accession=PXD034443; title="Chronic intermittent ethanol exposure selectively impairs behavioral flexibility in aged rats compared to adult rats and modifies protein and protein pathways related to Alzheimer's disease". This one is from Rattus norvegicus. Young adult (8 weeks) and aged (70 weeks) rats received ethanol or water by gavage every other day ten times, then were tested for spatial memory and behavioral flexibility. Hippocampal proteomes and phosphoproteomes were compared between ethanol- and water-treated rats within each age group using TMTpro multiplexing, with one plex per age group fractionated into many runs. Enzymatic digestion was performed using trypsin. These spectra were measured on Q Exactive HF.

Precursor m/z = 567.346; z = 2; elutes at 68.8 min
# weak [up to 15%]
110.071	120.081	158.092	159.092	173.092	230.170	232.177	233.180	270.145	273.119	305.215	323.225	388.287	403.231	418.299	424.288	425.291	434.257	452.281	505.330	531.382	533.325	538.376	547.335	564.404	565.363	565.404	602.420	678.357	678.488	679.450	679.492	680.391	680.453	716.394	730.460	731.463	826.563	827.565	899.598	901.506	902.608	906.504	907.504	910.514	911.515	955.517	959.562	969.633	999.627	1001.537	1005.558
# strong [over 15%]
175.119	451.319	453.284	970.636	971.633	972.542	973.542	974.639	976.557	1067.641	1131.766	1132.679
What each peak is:
175.119 → y1 +R
403.231 → y3 +LD
716.394 → y6 +LAE
418.299 → b1 +(tmtpro)-L
531.382 → b2 +L
602.420 → b3 +A
731.463 → b4 +E
158.092 → y1-NH3
273.119 → y2-NH3
305.215 → intact tag
Putative peptide: (tmtpro)-LLAELDR
Posterior probability: 90%
PTMs: a TMTpro tag on the N-terminus; Explained intensity: 7%; Bond coverage: 5 of 6; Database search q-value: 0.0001; Organism: Rattus norvegicus